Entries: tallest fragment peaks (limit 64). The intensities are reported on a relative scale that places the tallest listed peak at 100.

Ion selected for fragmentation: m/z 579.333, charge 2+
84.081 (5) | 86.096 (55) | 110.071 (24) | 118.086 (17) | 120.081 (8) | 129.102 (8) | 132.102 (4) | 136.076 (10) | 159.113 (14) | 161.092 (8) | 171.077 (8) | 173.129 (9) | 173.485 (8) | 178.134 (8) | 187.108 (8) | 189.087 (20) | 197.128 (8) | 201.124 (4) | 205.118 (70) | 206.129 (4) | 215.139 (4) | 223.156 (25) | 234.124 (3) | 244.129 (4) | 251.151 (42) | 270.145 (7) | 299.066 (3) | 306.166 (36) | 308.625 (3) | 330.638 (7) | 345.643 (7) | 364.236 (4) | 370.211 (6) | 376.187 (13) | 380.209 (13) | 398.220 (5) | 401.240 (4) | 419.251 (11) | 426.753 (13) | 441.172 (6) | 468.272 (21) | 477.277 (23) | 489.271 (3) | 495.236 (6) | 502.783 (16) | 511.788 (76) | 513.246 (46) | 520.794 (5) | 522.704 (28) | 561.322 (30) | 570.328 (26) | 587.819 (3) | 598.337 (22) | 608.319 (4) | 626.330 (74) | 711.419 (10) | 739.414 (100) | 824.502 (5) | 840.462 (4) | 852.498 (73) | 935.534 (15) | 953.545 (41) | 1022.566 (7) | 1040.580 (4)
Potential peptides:
1) HLFDIILTSV (0.99)
Mods: none
Molecular formula: C55H88N12O15
Monoisotopic mass: 1156.6492 Da
Share of listed intensity explained: 83%
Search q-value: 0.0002
From protein: Cytoplasmic dynein 2 heavy chain 1 (DYNC2H1, Q8NCM8)
Protein positions: 2546-2555
Organism: Homo sapiens
Precursor neutral mass: 1156.651 Da
Ion assignments: 86.096 imm L/I; 110.071 imm H; 118.086 y1; 120.081 imm F; 161.092 internal TS-CO; 171.077 internal TS-H2O; 187.108 y2-H2O; 189.087 internal TS; 197.128 internal LT-H2O; 205.118 y2; 215.139 internal LT; 223.156 a2; 251.151 b2; 306.166 y3; 370.211 b6++; 376.187 internal LFD; 380.209 b3-H2O; 398.220 b3; 401.240 y4-H2O; 419.251 y4; 426.753 b7++; 468.272 b8-H2O++; 477.277 b8++; 489.271 internal LFDI; 495.236 b4-H2O; 511.788 b9-H2O++; 513.246 b4; 520.794 b9++; 570.328 precursor-H2O++; 598.337 a5; 608.319 b5-H2O; 626.330 b5; 711.419 a6; 739.414 b6; 824.502 a7; 852.498 b7; 935.534 b8-H2O; 953.545 b8; 1022.566 b9-H2O; 1040.580 b9

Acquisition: In terms of species, the sample is from Homo sapiens. Sample details: run type: fraction series; strain: SK-N-MC expressing HLA-A*02:01; material: cells; health: Ewing sarcoma; treatment: interferon gamma; dose: 100 IU/mL; time: 24 h; extract: HLA class I peptides (bb7.2 immunoprecipitation); fraction: 3. Enzyme field: none; sample not digested. Recorded with HCD fragmentation (instrument: Orbitrap Fusion).